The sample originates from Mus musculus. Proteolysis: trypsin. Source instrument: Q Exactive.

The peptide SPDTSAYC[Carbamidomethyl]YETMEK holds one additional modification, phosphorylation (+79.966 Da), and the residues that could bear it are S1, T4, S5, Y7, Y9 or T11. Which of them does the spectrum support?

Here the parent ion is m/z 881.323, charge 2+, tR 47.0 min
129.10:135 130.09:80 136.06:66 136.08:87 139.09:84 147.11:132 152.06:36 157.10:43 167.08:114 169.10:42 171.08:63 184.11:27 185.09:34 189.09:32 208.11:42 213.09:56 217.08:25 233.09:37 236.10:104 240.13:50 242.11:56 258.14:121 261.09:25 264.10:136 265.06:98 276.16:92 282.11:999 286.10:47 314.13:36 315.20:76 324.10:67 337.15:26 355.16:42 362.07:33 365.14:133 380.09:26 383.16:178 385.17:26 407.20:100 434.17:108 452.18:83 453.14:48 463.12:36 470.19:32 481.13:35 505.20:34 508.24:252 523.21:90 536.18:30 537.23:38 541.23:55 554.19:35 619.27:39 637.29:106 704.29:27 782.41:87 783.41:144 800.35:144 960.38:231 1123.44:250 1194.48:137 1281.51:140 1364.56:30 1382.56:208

It sits on S1: S[Phospho]PDTSAYC[Carbamidomethyl]YETMEK. Fits S1, not T4: b2 at 265.06, b3 at 380.09 and y11 at 1382.56. Agreement with b2 at 265.06, y10 at 1281.51 and y11 at 1382.56 is found for S1 but not for S5. y8 at 1123.44, y10 at 1281.51 and y11 at 1382.56 can be explained by S1 but not by Y7.

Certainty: 99%
Identified fragments:
129.10	y1-18
130.09	y1-17
136.08	Y immonium
147.11	y1
167.08	b2-98
171.08	int. TS-18
185.09	int. PD-28
189.09	int. TS
213.09	int. PD
217.08	int. DT
233.09	int. TM
258.14	y2-18
261.09	int. ME
265.06	b2
276.16	y2
282.11	b3-98
314.13	int. PDT
324.10	int. YC[Carbamidomethyl]
362.07	b3-18
380.09	b3
383.16	b4-98
407.20	y3
453.14	a4
463.12	b4-18
470.19	b5-98
481.13	b4
508.24	y4
541.23	b6-98
554.19	int. C[Carbamidomethyl]YET
619.27	y5-18
637.29	y5
704.29	b7-98
800.35	y6
960.38	y7
1123.44	y8
1194.48	y9
1281.51	y10
1382.56	y11